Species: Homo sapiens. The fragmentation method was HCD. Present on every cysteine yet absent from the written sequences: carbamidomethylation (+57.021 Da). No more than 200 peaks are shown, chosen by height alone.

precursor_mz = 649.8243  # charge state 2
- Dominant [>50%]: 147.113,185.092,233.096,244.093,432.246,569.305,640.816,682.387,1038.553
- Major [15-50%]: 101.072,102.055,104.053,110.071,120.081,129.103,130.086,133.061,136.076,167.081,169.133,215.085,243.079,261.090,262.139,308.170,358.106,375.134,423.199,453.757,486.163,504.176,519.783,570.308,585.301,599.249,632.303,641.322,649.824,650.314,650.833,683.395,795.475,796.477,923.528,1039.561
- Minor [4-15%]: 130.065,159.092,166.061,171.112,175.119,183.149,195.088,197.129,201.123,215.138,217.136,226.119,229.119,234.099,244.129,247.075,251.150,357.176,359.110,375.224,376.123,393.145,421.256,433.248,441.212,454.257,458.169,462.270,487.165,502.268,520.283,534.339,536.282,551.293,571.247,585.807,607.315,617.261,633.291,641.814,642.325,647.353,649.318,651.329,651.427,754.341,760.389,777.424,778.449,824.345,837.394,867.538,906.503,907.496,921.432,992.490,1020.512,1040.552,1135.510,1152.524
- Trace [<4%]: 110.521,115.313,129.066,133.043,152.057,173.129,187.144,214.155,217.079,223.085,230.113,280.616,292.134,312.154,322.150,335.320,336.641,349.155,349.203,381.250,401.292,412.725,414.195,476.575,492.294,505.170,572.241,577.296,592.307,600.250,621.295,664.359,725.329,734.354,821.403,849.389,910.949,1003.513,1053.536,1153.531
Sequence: EMDQILHGLDK (firm, 99%)
Matched intensity: 70%
Bond coverage: 10 of 10
Protein: Argininosuccinate lyase (ASL, P04424)
Measured neutral mass: 1297.634 Da
Marked peaks:
- 101.072: Q immonium
- 102.055: a1
- 104.053: M immonium
- 110.071: H immonium
- 129.103: y1-H2O
- 130.086: y1-NH3
- 147.113: y1
- 171.112: int. GL
- 195.088: int. HG
- 201.123: int. LD-CO
- 229.119: int. LD
- 233.096: a2
- 234.099: a2 iso1
- 243.079: b2-H2O
- 244.093: int. DQ
- 244.129: y2-H2O
- 247.075: int. MD
- 251.150: int. LH
- 261.090: b2
- 262.139: y2
- 308.170: int. LHG
- 357.176: int. DQI
- 358.106: b3-H2O
- 359.110: b3-H2O iso1
- 375.134: int. MDQ
- 375.224: y3
- 376.123: b3
- 421.256: int. ILHG
- 423.199: int. HGLD
- 432.246: y4
- 433.248: y4 iso1
- 453.757: y8-NH3^2
- 454.257: y8-NH3^2 iso1
- 462.270: y8^2
- 486.163: b4-H2O
- 487.165: b4-H2O iso1
- 492.294: int. QILH
- 504.176: b4
- 519.783: y9^2
- 520.283: y9^2 iso1
- 551.293: y5-H2O
- 569.305: y5
- 570.308: y5 iso1
- 585.301: y10^2
- 585.807: y10^2 iso1
- 599.249: b5-H2O
- 600.250: b5-H2O iso1
- 617.261: b5
- 640.816: p-H2O^2
- 641.322: p-H2O^2 iso1
- 649.824: p^2
- 682.387: y6
- 683.395: y6 iso1
- 778.449: y7-NH3
- 795.475: y7
- 796.477: y7 iso1
- 849.389: b7-H2O
- 906.503: y8-NH3
- 923.528: y8
- 1038.553: y9
- 1039.561: y9 iso1
- 1135.510: b10-NH3
- 1152.524: b10
- 1153.531: b10 iso1